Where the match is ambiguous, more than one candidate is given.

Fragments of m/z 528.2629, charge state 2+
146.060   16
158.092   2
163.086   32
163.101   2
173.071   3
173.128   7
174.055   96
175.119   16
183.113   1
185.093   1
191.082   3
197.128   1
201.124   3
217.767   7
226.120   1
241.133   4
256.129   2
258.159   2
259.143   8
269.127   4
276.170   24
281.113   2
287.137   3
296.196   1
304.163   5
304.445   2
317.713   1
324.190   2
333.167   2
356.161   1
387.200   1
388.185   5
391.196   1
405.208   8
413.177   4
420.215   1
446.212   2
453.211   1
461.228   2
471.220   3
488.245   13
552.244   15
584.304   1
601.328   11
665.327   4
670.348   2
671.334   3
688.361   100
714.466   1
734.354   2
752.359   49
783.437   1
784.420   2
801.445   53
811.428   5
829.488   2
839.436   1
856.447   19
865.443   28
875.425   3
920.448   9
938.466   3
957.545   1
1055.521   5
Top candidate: W[Trp->Kynurenin]ISIM[Oxidation]TER (90%)
Mods: oxidation to kynurenine on W1 and oxidation on M5
Molecular formula: C45H74N12O15S
Monoisotopic mass: 1054.5117 Da
Intensity explained: 61%
Bonds covered: 7 of 7
Residues the ladder does not order: none
Annotated peaks:
- 175.119: y1 +R
- 405.208: y3 +TE
- 552.244: y4 +M[Oxidation]
- 665.327: y5 +I
- 333.167: y5^2
- 865.443: y7 +IS
- 304.163: b2 +W[Trp->Kynurenin]I
- 391.196: b3 +S
- 752.359: b6 +IM[Oxidation]T
- 158.092: y1-17
- 287.137: y2-17
- 387.200: y3-18
- 388.185: y3-17
- 488.245: y4-64
- 601.328: y5-64
- 688.361: y6-64
- 801.445: y7-64
- 734.354: b6-18
- 163.086: a1
- 276.170: a2
- 1055.521: parent

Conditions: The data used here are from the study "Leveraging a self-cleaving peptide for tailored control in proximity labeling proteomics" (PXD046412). The sample was sourced from Homo sapiens. Recorded for this sample: material: cells; extract: streptavidin pull-down of biotinylated proteins. Digestion was done with trypsin. The instrument in this experiment was Q Exactive HF. Fragment m/z values are singly charged equivalents where a charge could be assigned, and as recorded otherwise.